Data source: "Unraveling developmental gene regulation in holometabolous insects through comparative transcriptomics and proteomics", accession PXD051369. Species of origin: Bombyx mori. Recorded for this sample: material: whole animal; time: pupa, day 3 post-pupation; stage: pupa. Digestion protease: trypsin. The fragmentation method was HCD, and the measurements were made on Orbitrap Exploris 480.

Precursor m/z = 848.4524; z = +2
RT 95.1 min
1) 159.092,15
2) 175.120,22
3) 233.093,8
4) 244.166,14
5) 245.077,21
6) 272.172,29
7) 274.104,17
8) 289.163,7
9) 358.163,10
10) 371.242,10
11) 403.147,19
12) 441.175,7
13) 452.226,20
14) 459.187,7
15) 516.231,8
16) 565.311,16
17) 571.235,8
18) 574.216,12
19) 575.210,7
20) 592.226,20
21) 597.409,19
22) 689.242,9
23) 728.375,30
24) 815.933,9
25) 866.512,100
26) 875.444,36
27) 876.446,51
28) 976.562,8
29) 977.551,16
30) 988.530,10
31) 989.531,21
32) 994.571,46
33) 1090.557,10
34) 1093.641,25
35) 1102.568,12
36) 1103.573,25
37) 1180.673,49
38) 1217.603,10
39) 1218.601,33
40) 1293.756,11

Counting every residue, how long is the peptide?
The peptide has 16 residues.

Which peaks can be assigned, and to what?
y1 = 175.120, y2 = 272.172, y3 = 371.242, y5 = 597.409, y8 = 866.512, y9 = 994.571, y10 = 1093.641, y11 = 1180.673, y12 = 1293.756, b3 = 274.104, b4 = 403.147, b5 = 516.231, y9-H2O = 976.562, y9-NH3 = 977.551, internal DE = 245.077, internal DEL = 358.163

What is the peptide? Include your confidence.
SADELSVQPGDLIVPR
Probability: 0.99

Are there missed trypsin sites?
Count: 0.